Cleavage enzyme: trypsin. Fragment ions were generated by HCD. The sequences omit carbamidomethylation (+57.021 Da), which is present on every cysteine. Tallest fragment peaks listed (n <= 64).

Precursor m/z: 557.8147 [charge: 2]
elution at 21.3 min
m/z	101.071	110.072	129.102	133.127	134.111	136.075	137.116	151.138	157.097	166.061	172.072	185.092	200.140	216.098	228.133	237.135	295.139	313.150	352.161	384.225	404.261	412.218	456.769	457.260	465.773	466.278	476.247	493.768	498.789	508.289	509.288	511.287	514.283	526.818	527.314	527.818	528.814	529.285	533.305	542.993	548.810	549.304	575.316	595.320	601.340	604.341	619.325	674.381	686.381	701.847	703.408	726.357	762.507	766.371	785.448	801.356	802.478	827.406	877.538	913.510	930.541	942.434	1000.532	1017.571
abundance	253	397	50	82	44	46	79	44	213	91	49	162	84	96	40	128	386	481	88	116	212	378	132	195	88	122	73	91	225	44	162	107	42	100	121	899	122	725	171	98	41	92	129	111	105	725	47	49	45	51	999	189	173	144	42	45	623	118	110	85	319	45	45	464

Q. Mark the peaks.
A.
404.261: y3 +TRK
533.305: y4 +E
604.341: y5 +A
703.408: y6 +V
802.478: y7 +V
930.541: y8 +Q
465.773: y8²⁺
1017.571: y9 +S
509.288: y9²⁺
185.092: b2 +PS
313.150: b3 +Q
412.218: b4 +V
511.287: b5 +V
129.102: y1-H2O
686.381: y6-NH3
785.448: y7-NH3
913.510: y8-NH3
456.769: y8-H2O²⁺
457.260: y8-NH3²⁺
1000.532: y9-NH3
295.139: b3-H2O
476.247: b9-NH3²⁺
157.097: a2
384.225: a4
548.810: parent-H2O²⁺
549.304: parent-NH3²⁺
200.140: int QV-CO
216.098: int SQ
228.133: int QV
101.071: immonium Q

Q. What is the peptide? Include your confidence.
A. PSQVVAETRK
How sure: high
Other possibilities: none

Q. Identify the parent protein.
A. Elongation factor 2 (EEF2, P13639), residues 831 to 840.